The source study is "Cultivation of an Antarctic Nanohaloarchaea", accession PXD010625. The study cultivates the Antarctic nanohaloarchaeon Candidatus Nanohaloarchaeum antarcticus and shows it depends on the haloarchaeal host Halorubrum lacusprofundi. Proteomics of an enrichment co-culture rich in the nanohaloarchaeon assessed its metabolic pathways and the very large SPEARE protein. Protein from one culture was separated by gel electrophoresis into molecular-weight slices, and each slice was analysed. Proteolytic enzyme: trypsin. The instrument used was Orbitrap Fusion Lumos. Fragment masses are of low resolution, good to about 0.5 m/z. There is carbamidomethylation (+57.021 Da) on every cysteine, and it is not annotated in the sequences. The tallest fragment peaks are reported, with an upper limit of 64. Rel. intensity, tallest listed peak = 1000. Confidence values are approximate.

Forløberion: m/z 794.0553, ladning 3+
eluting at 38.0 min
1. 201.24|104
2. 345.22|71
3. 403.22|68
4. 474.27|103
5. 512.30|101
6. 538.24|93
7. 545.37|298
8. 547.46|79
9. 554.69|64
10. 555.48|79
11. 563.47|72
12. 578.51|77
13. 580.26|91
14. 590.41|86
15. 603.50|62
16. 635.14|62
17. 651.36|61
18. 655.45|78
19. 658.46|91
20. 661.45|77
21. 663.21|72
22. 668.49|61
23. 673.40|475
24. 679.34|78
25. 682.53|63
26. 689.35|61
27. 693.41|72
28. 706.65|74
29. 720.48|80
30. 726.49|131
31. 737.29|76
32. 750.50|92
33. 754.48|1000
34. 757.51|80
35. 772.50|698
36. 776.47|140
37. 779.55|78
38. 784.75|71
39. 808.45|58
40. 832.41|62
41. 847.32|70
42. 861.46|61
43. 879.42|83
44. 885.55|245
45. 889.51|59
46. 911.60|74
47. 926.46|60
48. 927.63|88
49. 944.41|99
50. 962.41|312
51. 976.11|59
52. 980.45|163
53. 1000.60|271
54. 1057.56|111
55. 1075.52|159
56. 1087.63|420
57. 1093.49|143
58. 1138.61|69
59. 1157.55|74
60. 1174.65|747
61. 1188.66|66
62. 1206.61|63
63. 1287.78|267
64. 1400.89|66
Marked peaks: a(2) at 201.24 | y(3) at 345.22 | y(4) at 474.27 | b(5)-H2O at 512.30 | y(5) at 545.37 | y(6)-H2O at 655.45 | y(6) at 673.40 | b(6) at 693.41 | y(7)-H2O at 754.48 | y(7) at 772.50 | b(7) at 808.45 | b(8)-H2O at 861.46 | b(8) at 879.42 | y(8) at 885.55 | b(9)-H2O at 962.41 | b(9) at 980.45 | y(9) at 1000.60 | b(10)-H2O at 1075.52 | y(10) at 1087.63 | b(10) at 1093.49 | y(11) at 1174.65 | b(11)-H2O at 1188.66 | b(11) at 1206.61 | y(12) at 1287.78 | y(13) at 1400.89
Candidate peptides:
* EVADDYDATLLSSDIVQAEVAR, 0.99
Precursor mass error: -0.0 ppm
Share of listed intensity explained: 67%
Backbone bonds with an ion: 14 of 21
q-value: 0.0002
Precursor neutral mass: 2379.144 Da